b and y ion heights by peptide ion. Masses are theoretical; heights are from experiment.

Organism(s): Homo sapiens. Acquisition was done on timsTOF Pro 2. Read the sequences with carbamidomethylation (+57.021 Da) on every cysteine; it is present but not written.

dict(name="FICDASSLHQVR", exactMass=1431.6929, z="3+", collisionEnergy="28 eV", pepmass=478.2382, peak_list=[(370.214, 24, "y6 2+"), (402.246, 9, "y3"), (413.730, 42, "y7 2+"), (449.249, 24, "y8 2+"), (506.762, 29, "y9 2+"), (539.305, 100, "y4"), (586.777, 40, "y10 2+"), (643.320, 22, "y11 2+"), (652.389, 54, "y5"), (739.421, 62, "y6"), (826.453, 34, "y7"), (897.490, 18, "y8"), (1012.517, 76, "y9")])

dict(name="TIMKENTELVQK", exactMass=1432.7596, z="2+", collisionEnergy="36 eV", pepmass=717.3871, peak_list=[(275.171, 100, "y2"), (346.180, 92, "b3"), (374.240, 35, "y3"), (603.317, 23, "b5"), (717.360, 58, "b6"), (717.414, 47, "y6"), (831.457, 82, "y7"), (960.500, 98, "y8"), (1088.595, 35, "y9"), (1159.603, 40, "b10"), (1219.635, 16, "y10")])

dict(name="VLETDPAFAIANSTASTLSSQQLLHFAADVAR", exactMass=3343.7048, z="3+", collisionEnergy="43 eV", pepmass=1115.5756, peak_list=[(342.202, 67, "b3"), (345.224, 40, "y3"), (443.250, 42, "b4"), (531.289, 25, "y5"), (558.277, 100, "b5"), (602.326, 27, "y6"), (655.330, 24, "b6"), (726.367, 12, "b7"), (728.389, 28, "y13 2+"), (749.394, 44, "y7"), (873.435, 17, "b8"), (886.453, 58, "y8"), (944.472, 16, "b9"), (958.005, 74, "y18 2+"), (999.537, 11, "y9"), (1052.045, 12, "y20 2+"), (1057.556, 12, "b10"), (1109.067, 84, "y21 2+"), (1128.594, 12, "b11"), (1144.585, 78, "y22 2+"), (1201.127, 77, "y23 2+"), (1236.646, 72, "y24 2+"), (1242.636, 26, "b12"), (1310.180, 60, "y25 2+"), (1345.698, 15, "y26 2+"), (1394.225, 61, "y27 2+"), (1451.738, 27, "y28 2+"), (1502.262, 12, "y29 2+"), (1566.783, 11, "y30 2+")])

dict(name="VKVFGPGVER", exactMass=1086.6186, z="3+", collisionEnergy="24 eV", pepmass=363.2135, peak_list=[(279.156, 17, "y5 2+"), (304.162, 22, "y2"), (327.239, 29, "b3"), (403.230, 41, "y3"), (460.251, 100, "y4"), (494.782, 64, "y9 2+"), (531.329, 11, "b5"), (557.304, 74, "y5"), (614.326, 38, "y6"), (761.394, 25, "y7"), (860.462, 22, "y8")])

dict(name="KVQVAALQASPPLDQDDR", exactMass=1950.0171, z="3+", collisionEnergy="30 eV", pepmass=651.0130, peak_list=[(290.146, 22, "y2"), (455.298, 39, "b4"), (478.228, 47, "y8 2+"), (526.335, 33, "b5"), (533.231, 12, "y4"), (597.372, 10, "b6"), (648.258, 26, "y5"), (710.456, 51, "b7"), (761.342, 100, "y6"), (858.395, 30, "y7"), (955.448, 26, "y8"), (996.584, 10, "b10"), (1042.480, 13, "y9"), (1113.517, 10, "y10")])

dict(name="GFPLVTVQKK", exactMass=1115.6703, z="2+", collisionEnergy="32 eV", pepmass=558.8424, peak_list=[(275.208, 29, "y2"), (403.266, 25, "y3"), (502.335, 16, "y4"), (603.382, 77, "y5"), (702.451, 100, "y6"), (815.535, 22, "y7"), (912.588, 14, "y8")])

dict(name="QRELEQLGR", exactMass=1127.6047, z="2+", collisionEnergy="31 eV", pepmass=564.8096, peak_list=[(232.140, 20, "y2"), (285.167, 37, "b2"), (345.224, 35, "y3"), (414.210, 21, "b3"), (473.283, 100, "y4"), (527.294, 12, "b4"), (602.326, 30, "y5"), (656.336, 72, "b5"), (715.410, 56, "y6"), (784.395, 12, "b6"), (844.452, 8, "y7")])